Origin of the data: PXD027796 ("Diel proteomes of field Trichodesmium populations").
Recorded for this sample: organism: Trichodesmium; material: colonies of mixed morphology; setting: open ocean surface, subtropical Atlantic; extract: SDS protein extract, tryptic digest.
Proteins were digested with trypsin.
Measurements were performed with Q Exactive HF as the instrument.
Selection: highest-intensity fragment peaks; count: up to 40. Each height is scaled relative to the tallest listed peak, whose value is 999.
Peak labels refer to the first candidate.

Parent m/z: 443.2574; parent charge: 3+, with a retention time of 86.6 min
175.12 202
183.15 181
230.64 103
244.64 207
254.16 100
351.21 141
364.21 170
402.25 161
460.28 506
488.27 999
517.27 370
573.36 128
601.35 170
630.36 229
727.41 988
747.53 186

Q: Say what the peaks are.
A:
- 175.12: y1
- 402.25: y3
- 517.27: y4
- 630.36: y5
- 727.41: y6
- 364.21: y6++
- 254.16: b2
- 351.21: b3
- 488.27: b4
- 244.64: b4++
- 601.35: b5
- 460.28: a4
- 573.36: a5

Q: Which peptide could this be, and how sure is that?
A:
1) RPPHIPIDNLR - very strong

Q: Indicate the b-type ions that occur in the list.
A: b2, b3, b4 and b5.

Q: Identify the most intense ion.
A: m/z 488.27 corresponds to b4, i.e. the first 4 residues (RPPH), charge 1+.

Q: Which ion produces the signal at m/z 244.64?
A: mz=244.64; ion=b4++; description=the first 4 residues (RPPH), charge 2+

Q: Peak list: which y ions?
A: y1, y3, y4, y5 and y6.